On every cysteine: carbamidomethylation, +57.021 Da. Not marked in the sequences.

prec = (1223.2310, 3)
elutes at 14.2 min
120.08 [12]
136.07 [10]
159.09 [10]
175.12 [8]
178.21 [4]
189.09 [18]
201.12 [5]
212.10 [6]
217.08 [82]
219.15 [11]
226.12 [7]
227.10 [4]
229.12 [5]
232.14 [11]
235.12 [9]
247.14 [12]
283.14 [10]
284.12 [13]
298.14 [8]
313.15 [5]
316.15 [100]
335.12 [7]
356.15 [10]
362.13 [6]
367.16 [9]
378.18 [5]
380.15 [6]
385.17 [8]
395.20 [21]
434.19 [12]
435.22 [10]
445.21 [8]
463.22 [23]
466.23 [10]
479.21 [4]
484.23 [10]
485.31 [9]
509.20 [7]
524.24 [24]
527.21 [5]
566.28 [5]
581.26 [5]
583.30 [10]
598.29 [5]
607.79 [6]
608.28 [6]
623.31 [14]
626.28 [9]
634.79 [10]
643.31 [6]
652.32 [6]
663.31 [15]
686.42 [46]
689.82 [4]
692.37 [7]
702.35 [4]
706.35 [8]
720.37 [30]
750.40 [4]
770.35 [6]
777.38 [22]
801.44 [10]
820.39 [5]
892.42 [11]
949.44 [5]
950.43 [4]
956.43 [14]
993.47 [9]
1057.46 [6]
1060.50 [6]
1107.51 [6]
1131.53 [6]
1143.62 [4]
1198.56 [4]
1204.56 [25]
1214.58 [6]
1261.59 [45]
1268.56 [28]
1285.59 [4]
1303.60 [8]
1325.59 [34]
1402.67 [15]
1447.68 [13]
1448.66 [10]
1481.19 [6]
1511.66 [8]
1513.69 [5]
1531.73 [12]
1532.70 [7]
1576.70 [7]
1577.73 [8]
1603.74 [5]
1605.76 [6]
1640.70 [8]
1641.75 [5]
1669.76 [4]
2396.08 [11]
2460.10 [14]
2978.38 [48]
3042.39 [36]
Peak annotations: 175.12 [y1 +R] | 232.14 [y2 +G] | 395.20 [y3 +Y] | 524.24 [y4 +E] | 623.31 [y5 +V] | 770.35 [y6 +M[Oxidation]] | 956.43 [y7 +W] | 1268.56 [y10 +PNT] | 634.79 [y10^2] | 1325.59 [y11 +G] | 663.31 [y11^2] | 1511.66 [y12 +W] | 1640.70 [y13 +E] | 2460.10 [y22] | 3042.39 [y28] | 217.08 [b2 +SE] | 316.15 [b3 +V] | 463.22 [b4 +F] | 626.28 [b5 +Y] | 1402.67 [b13] | 378.18 [y3-NH3] | 706.35 [y6-CH4SO] | 993.47 [y8-CH4SO] | 1204.56 [y10-CH4SO] | 1261.59 [y11-CH4SO] | 298.14 [b3-H2O] | 445.21 [b4-H2O] | 189.09 [a2] | 598.29 [a5] | 201.12 [internal-TV] | 212.10 [internal-PN] | 219.15 [internal-VF-CO] | 229.12 [internal-EV] | 247.14 [internal-VF] | 284.12 [internal-PGE] | 313.15 [internal-PNT] | 385.17 [internal-PGET] | 583.30 [internal-PGETVV] | 120.08 [imm. F] | 136.07 [imm. Y] | 159.09 [imm. W]
Call: SEVFYPGETVVHGPGEATAVEWGPNTWM[Oxidation]VEYGR [near certain]
Theoretical neutral mass: 3666.6725 Da
Matched intensity: 58%
Bond coverage: 17 of 32
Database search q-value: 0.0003
Neutral mass: 3666.671 Da
Order taken from the database: S1-E2, P6-V11, H12-G13, P14-V20, P24-T26

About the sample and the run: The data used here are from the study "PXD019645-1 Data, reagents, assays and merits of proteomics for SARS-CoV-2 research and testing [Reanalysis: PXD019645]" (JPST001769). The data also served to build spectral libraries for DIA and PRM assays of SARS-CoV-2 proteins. Enzyme: trypsin. Data acquired on Orbitrap Fusion Lumos.